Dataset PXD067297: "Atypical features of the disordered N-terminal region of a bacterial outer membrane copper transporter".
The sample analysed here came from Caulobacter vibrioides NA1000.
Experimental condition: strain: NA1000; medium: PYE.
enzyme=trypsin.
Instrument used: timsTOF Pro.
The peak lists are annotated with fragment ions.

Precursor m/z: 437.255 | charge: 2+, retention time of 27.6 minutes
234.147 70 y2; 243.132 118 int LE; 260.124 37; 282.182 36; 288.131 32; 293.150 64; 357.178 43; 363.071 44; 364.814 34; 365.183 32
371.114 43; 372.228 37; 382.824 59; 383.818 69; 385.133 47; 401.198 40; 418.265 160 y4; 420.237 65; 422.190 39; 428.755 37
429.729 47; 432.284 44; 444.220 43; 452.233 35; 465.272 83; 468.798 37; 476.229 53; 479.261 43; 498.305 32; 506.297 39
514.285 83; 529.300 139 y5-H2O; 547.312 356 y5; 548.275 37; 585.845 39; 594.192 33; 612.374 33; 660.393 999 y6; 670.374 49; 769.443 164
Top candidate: NVLELASK, probability 0.98
Explained intensity: 53%; Bond coverage: 4 of 7; Source protein: Aminopeptidase N (pepN, P37893); Protein positions: 853-860; Taxon: Caulobacter vibrioides